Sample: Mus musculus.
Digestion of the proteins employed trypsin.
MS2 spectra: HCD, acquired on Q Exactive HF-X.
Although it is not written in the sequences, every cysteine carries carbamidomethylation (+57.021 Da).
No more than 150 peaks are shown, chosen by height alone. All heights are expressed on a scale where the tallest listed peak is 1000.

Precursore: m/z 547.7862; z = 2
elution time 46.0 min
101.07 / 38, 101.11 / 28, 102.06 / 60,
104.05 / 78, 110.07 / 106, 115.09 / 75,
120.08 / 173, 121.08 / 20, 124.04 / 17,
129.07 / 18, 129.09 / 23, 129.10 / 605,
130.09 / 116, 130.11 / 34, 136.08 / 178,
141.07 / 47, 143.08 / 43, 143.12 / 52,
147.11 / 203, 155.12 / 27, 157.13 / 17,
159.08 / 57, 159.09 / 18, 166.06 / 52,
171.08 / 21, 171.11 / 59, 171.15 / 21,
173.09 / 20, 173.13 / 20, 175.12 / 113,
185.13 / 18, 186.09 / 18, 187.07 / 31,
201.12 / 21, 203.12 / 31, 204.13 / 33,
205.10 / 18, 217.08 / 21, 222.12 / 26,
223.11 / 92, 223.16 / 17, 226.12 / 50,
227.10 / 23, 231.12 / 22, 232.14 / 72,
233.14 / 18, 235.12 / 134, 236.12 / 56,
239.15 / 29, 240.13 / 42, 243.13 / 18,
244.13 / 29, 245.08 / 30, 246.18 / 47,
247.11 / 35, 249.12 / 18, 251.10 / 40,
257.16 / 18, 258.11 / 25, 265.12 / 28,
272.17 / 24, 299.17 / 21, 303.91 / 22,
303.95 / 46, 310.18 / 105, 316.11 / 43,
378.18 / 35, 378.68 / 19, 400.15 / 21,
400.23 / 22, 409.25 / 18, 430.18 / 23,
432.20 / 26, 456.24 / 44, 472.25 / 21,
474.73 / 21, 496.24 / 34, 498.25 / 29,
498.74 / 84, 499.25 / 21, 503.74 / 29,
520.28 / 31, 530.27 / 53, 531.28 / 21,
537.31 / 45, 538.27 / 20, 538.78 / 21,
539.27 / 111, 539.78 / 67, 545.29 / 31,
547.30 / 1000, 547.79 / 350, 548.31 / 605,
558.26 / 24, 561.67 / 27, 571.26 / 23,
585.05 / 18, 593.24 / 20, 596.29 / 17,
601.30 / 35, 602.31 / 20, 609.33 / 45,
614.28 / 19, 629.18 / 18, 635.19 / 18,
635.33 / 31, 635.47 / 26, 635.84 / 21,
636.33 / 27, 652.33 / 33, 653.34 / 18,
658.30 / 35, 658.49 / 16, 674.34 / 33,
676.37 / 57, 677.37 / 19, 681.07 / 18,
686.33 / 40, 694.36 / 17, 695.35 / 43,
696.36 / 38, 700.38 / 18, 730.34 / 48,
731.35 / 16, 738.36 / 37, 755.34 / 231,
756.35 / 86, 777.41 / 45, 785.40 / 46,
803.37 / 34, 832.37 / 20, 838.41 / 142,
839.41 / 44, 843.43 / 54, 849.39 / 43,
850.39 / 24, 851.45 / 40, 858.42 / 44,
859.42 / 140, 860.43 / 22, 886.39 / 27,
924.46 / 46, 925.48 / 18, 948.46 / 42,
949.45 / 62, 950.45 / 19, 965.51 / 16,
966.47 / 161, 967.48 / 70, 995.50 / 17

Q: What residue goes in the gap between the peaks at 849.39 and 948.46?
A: A residue mass of 99.07, that of valine (V), matches the observed gap of 99.07.

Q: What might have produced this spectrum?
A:
  KQWDQYVK | very strong, 99%

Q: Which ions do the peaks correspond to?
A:
- immonium Q, 101.07
- a1, 101.11
- y1-H2O, 129.10
- y1-NH3, 130.09
- y1-H2O M+1, 130.11
- immonium Y, 136.08
- y1, 147.11
- immonium W, 159.09
- b2-H2O, 239.15
- b2-NH3, 240.13
- y2, 246.18
- b2, 257.16
- y3, 409.25
- int QWD, 430.18
- b7++, 474.73
- y4-NH3, 520.28
- a4, 530.27
- a4 M+1, 531.28
- y4, 537.31
- p-H2O++, 538.78
- p-NH3++, 539.27
- p-NH3++ M+1, 539.78
- p++, 547.79
- b4, 558.26
- int WDQY, 593.24
- y5, 652.33
- y5 M+1, 653.34
- b5, 686.33
- b6-NH3, 832.37
- y6, 838.41
- y6 M+1, 839.41
- b6, 849.39
- b6 M+1, 850.39
- b7, 948.46
- y7-NH3, 949.45
- y7-NH3 M+1, 950.45
- y7, 966.47
- y7 M+1, 967.48

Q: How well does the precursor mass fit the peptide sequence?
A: Theoretical m/z 547.7851; mass error +2.0 ppm.

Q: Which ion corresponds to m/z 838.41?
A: For m/z 838.41, the assignment is y6: the last 6 residues (WDQYVK), charge 1+.

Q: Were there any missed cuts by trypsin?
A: 1, namely after K1.